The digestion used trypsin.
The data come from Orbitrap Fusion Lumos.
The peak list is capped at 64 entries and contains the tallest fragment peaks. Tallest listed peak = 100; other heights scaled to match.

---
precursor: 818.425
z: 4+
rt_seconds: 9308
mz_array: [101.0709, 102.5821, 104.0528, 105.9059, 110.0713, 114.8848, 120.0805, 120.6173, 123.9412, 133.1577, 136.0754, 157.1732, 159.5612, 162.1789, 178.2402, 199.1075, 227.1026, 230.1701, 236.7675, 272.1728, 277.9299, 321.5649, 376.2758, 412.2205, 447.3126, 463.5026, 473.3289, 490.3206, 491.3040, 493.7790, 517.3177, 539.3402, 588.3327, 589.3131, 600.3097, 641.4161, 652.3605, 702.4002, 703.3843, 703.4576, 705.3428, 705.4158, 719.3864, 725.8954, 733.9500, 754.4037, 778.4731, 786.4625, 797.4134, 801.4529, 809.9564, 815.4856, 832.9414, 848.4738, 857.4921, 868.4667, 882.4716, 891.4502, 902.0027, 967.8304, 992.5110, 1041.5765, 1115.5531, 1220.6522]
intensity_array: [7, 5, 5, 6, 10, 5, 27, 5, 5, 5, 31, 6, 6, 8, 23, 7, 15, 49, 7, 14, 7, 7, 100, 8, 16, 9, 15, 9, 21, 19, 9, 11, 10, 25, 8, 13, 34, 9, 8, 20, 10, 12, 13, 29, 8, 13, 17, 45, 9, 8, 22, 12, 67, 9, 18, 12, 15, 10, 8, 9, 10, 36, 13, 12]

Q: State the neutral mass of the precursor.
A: M = (m/z − 1.00728) × 4 = 3269.671 Da.

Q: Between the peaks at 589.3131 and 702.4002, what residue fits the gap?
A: A gap of 113.0871 fits leucine or isoleucine (L/I), residue mass 113.0841.

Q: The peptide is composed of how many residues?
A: The peptide has 26 residues.

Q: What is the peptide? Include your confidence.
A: (+229.16)-QLGLHPNWQFVDVYGMDPELLSMVPR (confidence 0.99)

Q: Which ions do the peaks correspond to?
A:
ion	m/z
y2 +PR	272.1728
y5 +SMV	589.3131
y6 +L	702.4002
y7 +L	815.4856
y9 +PE	1041.5765
b4	641.4161
b5 +H	778.4731
b8 2+ +PNW	588.3327
b9 2+ +Q	652.3605
b10 2+ +F	725.8954
b12 2+ +VD	832.9414
b13 2+ +V	882.4716
b15 2+ +YG	992.5110
b17 2+ +MD	1115.5531
imm(Q)	101.0709
imm(M)	104.0528
imm(H)	110.0713
imm(F)	120.0805
imm(Y)	136.0754
intact tag	230.1701

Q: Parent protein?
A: Ubiquitin carboxyl-terminal hydrolase (UCHL3, A0ABI7VZW3), residues 22 to 47.

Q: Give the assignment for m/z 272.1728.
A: Peak at m/z 272.1728, assigned y2: the last 2 residues (PR), charge 1+.